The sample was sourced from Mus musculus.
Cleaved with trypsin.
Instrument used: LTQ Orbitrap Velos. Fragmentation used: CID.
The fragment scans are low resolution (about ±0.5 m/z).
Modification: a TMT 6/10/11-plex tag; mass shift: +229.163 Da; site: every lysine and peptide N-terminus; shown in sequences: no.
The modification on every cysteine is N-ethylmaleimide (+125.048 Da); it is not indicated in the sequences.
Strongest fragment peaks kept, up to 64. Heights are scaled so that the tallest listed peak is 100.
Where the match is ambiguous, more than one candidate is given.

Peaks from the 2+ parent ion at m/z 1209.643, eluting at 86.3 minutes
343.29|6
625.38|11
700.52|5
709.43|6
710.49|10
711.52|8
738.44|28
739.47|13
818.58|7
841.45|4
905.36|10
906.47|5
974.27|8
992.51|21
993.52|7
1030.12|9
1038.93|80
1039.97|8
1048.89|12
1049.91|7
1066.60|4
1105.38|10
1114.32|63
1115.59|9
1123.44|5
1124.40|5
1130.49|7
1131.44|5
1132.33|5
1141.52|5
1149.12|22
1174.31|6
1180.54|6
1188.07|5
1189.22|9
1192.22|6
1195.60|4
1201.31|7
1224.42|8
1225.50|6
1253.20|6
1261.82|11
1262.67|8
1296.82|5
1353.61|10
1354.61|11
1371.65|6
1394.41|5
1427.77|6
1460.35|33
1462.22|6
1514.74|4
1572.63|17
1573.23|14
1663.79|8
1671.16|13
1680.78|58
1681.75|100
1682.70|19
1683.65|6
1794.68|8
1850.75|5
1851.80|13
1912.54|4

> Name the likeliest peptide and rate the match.
LPQGLPTEETMSSTCLK
Posterior probability: 99%
Not ruled out: none found

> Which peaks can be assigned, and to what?
| m/z | ion |
|---|---|
| 343.29 | b(1) |
| 625.38 | b(4) |
| 710.49 | a(5) |
| 738.44 | b(5) |
| 739.47 | b(5) iso1 |
| 905.36 | y(5) |
| 906.47 | y(5) iso1 |
| 992.51 | y(6) |
| 993.52 | y(6) iso1 |
| 1038.93 | y(16)²⁺ |
| 1123.44 | y(7) |
| 1353.61 | y(9) |
| 1663.79 | y(12)-NH3 |
| 1680.78 | y(12) |
| 1850.75 | y(14) |

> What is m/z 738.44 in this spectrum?
That peak, m/z 738.44, is b(5): the first 5 residues (LPQGL), charge 1+.